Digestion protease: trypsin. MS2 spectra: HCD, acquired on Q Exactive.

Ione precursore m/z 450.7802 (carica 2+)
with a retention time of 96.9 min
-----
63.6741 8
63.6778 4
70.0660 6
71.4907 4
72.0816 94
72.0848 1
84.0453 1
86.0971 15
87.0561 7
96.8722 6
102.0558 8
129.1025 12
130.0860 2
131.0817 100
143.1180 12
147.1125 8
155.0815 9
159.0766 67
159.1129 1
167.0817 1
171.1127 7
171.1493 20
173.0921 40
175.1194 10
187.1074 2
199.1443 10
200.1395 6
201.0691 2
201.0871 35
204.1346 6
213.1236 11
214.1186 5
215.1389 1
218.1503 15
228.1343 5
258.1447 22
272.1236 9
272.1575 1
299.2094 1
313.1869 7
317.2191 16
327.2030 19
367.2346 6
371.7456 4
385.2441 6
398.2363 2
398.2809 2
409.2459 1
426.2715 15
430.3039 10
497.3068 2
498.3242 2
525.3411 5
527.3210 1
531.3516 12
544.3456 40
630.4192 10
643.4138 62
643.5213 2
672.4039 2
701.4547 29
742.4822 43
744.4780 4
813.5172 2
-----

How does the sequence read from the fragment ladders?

A neutral mass of 899.546 Da follows from the precursor at m/z 450.7802 with charge 2+.

y series, C-terminal end first, starting from the mass of water plus a proton (19.018):
y1 147.1125: +128.0947 = K
y2 218.1503: +71.0378 = A
y3 317.2191: +99.0688 = V
y4 430.3039: +113.0848 = L/I
y5 544.3456: +114.0417 = N
y6 643.4138: +99.0682 = V
y7 742.4822: +99.0684 = V
y8 813.5172: +71.0350 = A
Remaining mass between the last y ion and MH+: 87.04 = S

The b ions, taken from the N-terminus, build up from a proton (1.007):
b2 159.0766: +158.0693 = a gap that may be A + S, or G + T (this step gives no order)
b3 258.1447: +99.0681 = V

The match is the peptide SAVVNLVAK. Its calculated mass is 899.544 Da. The steps do not tell L from I, so the letters chosen there are not shown by the ladders.

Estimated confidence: 99%
Marked peaks:
y1 147.1125
y2 218.1503
y3 317.2191
y4 430.3039
y5 544.3456
y6 643.4138
y7 742.4822
y7^2 371.7456
y8 813.5172
b2 159.0766
b3 258.1447
y1-H2O 129.1025
y1-NH3 130.0860
y2-H2O 200.1395
y3-H2O 299.2094
y5-NH3 527.3210
a2 131.0817
int(AV-CO) 143.1180
int(AV) 171.1127
int(VV-CO) 171.1493
int(VV) 199.1443
int(VN) 214.1186
int(NL) 228.1343
int(VVN) 313.1869
int(VNL) 327.2030
int(VVNL) 426.2715
imm. V 72.0816
imm. L/I 86.0971
imm. N 87.0561